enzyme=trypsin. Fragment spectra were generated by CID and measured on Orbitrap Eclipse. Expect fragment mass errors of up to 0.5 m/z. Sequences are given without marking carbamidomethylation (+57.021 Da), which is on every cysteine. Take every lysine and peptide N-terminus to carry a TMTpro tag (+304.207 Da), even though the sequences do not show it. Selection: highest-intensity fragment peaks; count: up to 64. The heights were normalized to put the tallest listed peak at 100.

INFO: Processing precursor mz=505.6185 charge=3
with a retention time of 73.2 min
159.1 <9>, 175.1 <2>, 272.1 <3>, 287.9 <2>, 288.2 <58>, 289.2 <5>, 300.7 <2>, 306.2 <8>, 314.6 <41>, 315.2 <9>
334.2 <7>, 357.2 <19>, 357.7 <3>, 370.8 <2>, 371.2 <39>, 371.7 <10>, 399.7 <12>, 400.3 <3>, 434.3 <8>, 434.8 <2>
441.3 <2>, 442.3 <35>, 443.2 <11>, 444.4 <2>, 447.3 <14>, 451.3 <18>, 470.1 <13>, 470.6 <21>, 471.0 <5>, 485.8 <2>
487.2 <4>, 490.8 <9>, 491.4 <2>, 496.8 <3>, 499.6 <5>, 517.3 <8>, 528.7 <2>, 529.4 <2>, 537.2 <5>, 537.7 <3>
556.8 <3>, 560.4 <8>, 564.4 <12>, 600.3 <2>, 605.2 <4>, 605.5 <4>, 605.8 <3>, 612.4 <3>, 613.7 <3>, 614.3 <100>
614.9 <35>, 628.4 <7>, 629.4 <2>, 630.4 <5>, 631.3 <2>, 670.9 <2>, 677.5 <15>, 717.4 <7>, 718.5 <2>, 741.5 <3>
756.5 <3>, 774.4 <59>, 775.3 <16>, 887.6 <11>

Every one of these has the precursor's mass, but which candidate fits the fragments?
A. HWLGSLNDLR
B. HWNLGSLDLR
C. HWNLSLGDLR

A, peptide HWLGSLNDLR.

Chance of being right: 99%
Matched peaks: 159.1 is immonium W | 175.1 is y1 | 288.2 is y2 | 314.6 is b2^2 | 371.2 is b3^2 | 399.7 is b4^2 | 434.3 is b5-18^2 | 442.3 is b1 | 490.8 is b6-18^2 | 517.3 is y4 | 537.2 is y9^2 | 556.8 is b7^2 | 614.3 is b8^2 | 628.4 is b2 | 629.4 is b2 13C | 630.4 is y5 | 631.3 is y5 13C | 717.4 is y6 | 718.5 is y6 13C | 741.5 is b3 | 774.4 is y7 | 775.3 is y7 13C | 887.6 is y8